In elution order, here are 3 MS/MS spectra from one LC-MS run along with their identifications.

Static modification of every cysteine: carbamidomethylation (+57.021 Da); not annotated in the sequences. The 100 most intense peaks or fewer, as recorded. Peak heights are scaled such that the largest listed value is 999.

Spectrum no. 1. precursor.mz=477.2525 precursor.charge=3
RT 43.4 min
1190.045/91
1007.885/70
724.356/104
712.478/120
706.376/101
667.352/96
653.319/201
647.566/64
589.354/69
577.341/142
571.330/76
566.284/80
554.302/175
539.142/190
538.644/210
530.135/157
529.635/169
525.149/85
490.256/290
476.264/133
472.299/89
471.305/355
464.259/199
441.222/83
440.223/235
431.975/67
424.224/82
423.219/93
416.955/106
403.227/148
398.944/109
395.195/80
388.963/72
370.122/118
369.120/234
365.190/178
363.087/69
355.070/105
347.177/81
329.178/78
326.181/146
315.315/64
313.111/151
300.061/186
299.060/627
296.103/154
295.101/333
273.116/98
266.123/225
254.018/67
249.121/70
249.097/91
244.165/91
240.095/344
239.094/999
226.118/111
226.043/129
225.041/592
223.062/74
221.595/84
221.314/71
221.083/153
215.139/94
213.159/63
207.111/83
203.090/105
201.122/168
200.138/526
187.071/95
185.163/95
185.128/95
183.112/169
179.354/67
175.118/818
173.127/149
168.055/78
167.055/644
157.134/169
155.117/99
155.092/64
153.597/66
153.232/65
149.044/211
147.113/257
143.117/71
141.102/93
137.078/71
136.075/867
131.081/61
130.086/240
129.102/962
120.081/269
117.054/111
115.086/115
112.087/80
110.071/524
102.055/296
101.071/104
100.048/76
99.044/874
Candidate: HQVVLEAYSIDR
Posterior probability: 99%
PTMs: none | From protein: Sulfatase-modifying factor enzyme-like domain-containing protein (NITMOv2_0132, A0A0K2G7I8)
Explained peaks: [(101.071, "imm(Q)"), (102.055, "imm(E)"), (110.071, "imm(H)"), (112.087, "imm(R-NH3)"), (136.075, "imm(Y)"), (137.078, "imm(Y) iso1"), (175.118, "y1"), (249.097, "b2-NH3"), (266.123, "b2"), (273.116, "y2-NH3"), (347.177, "b3-H2O"), (365.190, "b3"), (403.227, "y3"), (464.259, "b4"), (490.256, "y4"), (577.341, "b5"), (653.319, "y5"), (724.356, "y6")]

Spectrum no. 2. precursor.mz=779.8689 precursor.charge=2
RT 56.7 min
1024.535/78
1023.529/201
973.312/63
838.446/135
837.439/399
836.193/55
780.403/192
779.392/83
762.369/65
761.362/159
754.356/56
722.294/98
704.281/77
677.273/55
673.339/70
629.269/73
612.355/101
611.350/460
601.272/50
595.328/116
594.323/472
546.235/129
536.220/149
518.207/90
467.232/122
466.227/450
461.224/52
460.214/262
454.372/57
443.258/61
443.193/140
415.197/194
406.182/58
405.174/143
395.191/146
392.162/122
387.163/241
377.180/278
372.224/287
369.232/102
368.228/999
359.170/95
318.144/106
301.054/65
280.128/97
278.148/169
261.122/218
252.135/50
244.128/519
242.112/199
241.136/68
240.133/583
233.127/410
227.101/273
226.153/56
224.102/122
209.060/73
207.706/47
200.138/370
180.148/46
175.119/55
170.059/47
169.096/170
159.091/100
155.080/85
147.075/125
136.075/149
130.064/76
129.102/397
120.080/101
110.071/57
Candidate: SGPYMWPEPAAKPQ
Posterior probability: 99%
PTMs: none | From protein: NADH-quinone oxidoreductase, subunit E (nuoE, A0A0K2G7N5)
Explained peaks: [(136.075, "imm(Y)"), (147.075, "y1"), (159.091, "imm(W)"), (224.102, "b3-H2O"), (227.101, "y2-NH3"), (240.133, "int PAA"), (241.136, "int PAA iso1"), (242.112, "b3"), (244.128, "y2"), (318.144, "int GPY"), (368.228, "int PAAK"), (369.232, "int PAAK iso1"), (372.224, "y3"), (377.180, "a4"), (387.163, "b4-H2O"), (392.162, "int PYM"), (395.191, "int PEPA"), (405.174, "b4"), (406.182, "b4 iso1"), (443.258, "y4"), (466.227, "int PEPAA"), (467.232, "int PEPAA iso1"), (518.207, "b5-H2O"), (536.220, "b5"), (594.323, "y6-NH3"), (595.328, "y6-NH3 iso1"), (611.350, "y6"), (612.355, "y6 iso1"), (704.281, "b6-H2O"), (722.294, "b6"), (837.439, "y8"), (838.446, "y8 iso1"), (1023.529, "y9"), (1024.535, "y9 iso1")]

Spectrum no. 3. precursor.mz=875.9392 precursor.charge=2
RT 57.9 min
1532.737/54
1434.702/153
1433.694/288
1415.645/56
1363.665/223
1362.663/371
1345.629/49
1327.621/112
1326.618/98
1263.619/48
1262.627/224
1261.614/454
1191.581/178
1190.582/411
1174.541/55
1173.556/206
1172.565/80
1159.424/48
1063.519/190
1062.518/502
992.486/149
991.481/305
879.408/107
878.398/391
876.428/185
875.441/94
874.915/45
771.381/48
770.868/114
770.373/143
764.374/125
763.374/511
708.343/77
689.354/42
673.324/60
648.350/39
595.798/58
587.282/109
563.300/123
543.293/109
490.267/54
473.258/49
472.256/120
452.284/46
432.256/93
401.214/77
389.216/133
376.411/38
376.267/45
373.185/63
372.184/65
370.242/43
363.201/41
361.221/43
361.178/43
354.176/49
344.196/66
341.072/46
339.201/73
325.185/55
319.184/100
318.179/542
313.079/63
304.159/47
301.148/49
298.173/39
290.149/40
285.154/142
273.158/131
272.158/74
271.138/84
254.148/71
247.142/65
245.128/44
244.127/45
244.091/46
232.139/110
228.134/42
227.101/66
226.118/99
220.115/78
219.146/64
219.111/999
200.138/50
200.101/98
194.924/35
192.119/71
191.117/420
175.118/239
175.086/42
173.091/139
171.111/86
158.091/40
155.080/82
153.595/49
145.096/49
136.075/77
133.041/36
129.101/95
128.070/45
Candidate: AFVATAQALDAEMKER
Posterior probability: 99%
PTMs: none | From protein: Adenosylcobinamide kinase (cobP, A0A0K2GAN4)
Explained peaks: [(145.096, "int AT-CO"), (155.080, "int AT-H2O"), (158.091, "y1-NH3"), (171.111, "int VA"), (173.091, "int AT"), (175.118, "y1"), (191.117, "a2"), (192.119, "a2 iso1"), (200.101, "int AQ"), (219.111, "b2"), (220.115, "b2 iso1"), (226.118, "int ATA-H2O"), (244.127, "int ATA"), (247.142, "int FV"), (254.148, "int VAT-H2O"), (271.138, "int AQA"), (272.158, "int VAT"), (301.148, "int TAQ"), (304.159, "y2"), (318.179, "b3"), (319.184, "b3 iso1"), (361.221, "a4"), (372.184, "int ATAQ"), (389.216, "b4"), (432.256, "y3"), (472.256, "b5-H2O"), (473.258, "b5-H2O iso1"), (490.267, "b5"), (543.293, "b6-H2O"), (563.300, "y4"), (587.282, "y10-NH3^2"), (595.798, "y10^2"), (673.324, "y12-NH3^2"), (689.354, "b7"), (708.343, "y13-H2O^2"), (763.374, "y6"), (764.374, "y6 iso1"), (878.398, "y7"), (879.408, "y7 iso1"), (991.481, "y8"), (992.486, "y8 iso1"), (1062.518, "y9"), (1063.519, "y9 iso1"), (1172.565, "y10-H2O"), (1173.556, "y10-NH3"), (1190.582, "y10"), (1191.581, "y10 iso1"), (1261.614, "y11"), (1262.627, "y11 iso1"), (1345.629, "y12-NH3"), (1362.663, "y12"), (1363.665, "y12 iso1"), (1433.694, "y13"), (1434.702, "y13 iso1")]

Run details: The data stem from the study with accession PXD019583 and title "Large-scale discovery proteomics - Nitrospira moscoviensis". Sample source (organism): Nitrospira moscoviensis. The digesting enzyme was trypsin. The spectra were recorded on Q Exactive.